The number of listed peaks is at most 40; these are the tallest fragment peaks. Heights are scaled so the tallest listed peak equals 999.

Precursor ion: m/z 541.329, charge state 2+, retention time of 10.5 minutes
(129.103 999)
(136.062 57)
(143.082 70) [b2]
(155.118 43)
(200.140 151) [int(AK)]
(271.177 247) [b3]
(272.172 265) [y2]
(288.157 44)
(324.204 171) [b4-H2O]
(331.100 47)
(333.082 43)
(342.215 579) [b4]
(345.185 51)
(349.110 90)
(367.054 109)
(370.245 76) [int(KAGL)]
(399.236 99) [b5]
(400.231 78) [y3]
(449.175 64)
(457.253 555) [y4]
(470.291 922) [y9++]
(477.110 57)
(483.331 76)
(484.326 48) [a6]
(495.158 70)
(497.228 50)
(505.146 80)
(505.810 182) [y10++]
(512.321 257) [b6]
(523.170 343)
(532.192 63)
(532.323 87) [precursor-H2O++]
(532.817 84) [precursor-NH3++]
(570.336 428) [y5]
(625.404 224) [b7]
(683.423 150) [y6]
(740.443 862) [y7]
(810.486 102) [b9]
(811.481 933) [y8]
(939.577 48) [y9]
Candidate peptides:
- AAKAGLLGQPR [high, 99%]
Mods: none
Formula: C47H84N16O13
Share of listed intensity explained: 74%
Backbone bonds with an ion: 9 of 10
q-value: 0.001
Protein's organism: Homo sapiens
Order not fixed by the main ion series: P10-R11

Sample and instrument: Sample from Homo sapiens. The peptides went into the measurement without being digested by a protease. The data were collected using HCD fragmentation.